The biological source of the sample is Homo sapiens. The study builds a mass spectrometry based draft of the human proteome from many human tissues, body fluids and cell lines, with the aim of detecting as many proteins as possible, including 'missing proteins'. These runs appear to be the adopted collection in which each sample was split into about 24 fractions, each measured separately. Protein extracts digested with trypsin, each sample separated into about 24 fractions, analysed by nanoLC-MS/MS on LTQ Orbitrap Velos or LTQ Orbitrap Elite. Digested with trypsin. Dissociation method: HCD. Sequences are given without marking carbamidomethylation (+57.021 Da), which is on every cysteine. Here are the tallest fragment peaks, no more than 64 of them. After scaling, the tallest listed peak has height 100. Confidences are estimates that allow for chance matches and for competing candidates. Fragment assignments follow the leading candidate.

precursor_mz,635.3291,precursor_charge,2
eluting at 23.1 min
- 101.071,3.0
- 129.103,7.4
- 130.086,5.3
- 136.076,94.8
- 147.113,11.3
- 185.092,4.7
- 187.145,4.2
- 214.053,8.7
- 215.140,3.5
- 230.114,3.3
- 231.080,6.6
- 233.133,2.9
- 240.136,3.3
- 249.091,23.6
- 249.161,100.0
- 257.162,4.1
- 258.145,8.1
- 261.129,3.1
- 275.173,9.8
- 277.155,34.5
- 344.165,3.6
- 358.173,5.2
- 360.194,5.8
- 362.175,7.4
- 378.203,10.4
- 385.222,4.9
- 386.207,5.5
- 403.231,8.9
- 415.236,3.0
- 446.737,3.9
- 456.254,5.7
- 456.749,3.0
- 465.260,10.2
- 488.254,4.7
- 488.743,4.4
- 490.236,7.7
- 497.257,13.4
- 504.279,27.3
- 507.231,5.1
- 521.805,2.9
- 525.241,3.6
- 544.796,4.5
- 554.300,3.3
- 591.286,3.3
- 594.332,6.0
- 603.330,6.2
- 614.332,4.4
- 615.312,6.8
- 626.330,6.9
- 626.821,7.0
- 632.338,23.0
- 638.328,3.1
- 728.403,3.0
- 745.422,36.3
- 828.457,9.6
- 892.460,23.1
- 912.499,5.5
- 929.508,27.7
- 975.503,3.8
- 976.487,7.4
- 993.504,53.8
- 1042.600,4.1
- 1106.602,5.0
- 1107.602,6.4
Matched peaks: y1 at 147.11, y2 at 275.17, y3 at 403.23, y4 at 504.28, y5 at 632.34, y6 at 745.42, y7 at 892.46, y7++ at 446.74, y8 at 993.50, y8++ at 497.26, b2 at 277.16, b3 at 378.20, b4 at 525.24, b5 at 638.33, y1-H2O at 129.10, y1-NH3 at 130.09, y2-H2O at 257.16, y2-NH3 at 258.15, y3-H2O at 385.22, y3-NH3 at 386.21, y5-H2O at 614.33, y5-NH3 at 615.31, y6-NH3 at 728.40, y7-CH4SO at 828.46, y8-CH4SO at 929.51, y8-H2O at 975.50, y8-NH3 at 976.49, y8-CH4SO++ at 465.26, y8-H2O++ at 488.25, y8-NH3++ at 488.74, y9-H2O++ at 544.80, b3-H2O at 360.19, b4-H2O at 507.23, a2 at 249.16, precursor-CH4SO++ at 603.33, precursor-H2O++ at 626.33, precursor-NH3++ at 626.82, internal LT-CO at 187.15, internal LT at 215.14, internal QT at 230.11, internal TM(ox)-H2O at 231.08, internal M(ox)L-CO at 233.13, internal TM(ox) at 249.09, internal M(ox)L at 261.13, internal LTM(ox)-H2O at 344.17, internal QTQ at 358.17, internal LTM(ox) at 362.18, internal TM(ox)LQ at 490.24, Q immonium at 101.07, Y immonium at 136.08
Peptide: YLTM(ox)LQTQQK (confidence 99%)
Formula: C55H92N14O18S
Precursor mass error: +0.1 ppm
Protein's organism: Homo sapiens
Stretches of unproven order: Y1-L2